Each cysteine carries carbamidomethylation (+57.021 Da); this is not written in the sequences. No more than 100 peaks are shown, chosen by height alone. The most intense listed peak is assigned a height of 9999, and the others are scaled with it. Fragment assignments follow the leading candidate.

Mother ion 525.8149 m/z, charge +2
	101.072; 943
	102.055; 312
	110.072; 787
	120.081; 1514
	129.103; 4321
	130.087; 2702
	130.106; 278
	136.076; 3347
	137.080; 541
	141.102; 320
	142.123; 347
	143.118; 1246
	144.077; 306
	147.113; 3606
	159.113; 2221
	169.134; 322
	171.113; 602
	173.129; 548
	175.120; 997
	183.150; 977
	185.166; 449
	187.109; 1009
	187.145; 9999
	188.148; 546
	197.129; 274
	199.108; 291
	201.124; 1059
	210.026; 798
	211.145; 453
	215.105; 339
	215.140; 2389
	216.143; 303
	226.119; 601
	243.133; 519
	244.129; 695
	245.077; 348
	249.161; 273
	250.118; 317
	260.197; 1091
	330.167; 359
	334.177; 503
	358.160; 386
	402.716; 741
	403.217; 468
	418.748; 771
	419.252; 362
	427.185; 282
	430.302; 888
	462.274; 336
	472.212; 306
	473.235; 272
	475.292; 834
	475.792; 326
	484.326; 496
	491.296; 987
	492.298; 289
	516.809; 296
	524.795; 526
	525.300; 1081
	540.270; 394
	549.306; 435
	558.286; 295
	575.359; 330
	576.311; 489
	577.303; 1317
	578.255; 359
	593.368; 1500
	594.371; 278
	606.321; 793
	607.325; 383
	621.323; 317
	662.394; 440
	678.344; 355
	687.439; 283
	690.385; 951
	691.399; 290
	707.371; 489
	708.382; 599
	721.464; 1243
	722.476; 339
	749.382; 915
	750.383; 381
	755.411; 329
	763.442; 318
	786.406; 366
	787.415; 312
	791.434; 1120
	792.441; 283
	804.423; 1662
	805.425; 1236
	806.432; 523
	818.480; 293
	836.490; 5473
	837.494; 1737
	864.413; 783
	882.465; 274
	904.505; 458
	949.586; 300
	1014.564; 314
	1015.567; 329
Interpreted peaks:
129.103,y1-H2O
130.087,y1-NH3
130.106,y1-H2O 13C
136.076,imm Y
137.080,imm Y 13C
143.118,int(GL-CO)
147.113,y1
171.113,int(GL)
187.145,a2
188.148,a2 13C
197.129,b2-H2O
215.140,b2
216.143,b2 13C
244.129,int(DK)
260.197,y2
330.167,b3
334.177,int(YGL)
418.748,y7++
419.252,y7++ 13C
430.302,y4
462.274,int(KYGL)
475.292,y8++
475.792,y8++ 13C
516.809,precursor-H2O++
593.368,y5
594.371,y5 13C
621.323,b5
678.344,b6
721.464,y6
763.442,a7
791.434,b7
792.441,b7 13C
818.480,y7-H2O
836.490,y7
837.494,y7 13C
904.505,b8
949.586,y8
Plausible peptides: {"TLDKYGLIK": "99%"}
Calculated mass: 1049.6121 Da
Error: +3.0 ppm
Matched intensity: 57%
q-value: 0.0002
Taxon: Plasmodium falciparum
Residues whose order the peaks leave open: none

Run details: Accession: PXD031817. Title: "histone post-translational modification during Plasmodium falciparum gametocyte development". The biological source of the sample is Plasmodium falciparum 3D7. Recorded for this sample: strain: 3D7; material: gametocytes; extract: acid-extracted histones, in-gel digest. Enzyme: trypsin. The instrument was Q Exactive Plus.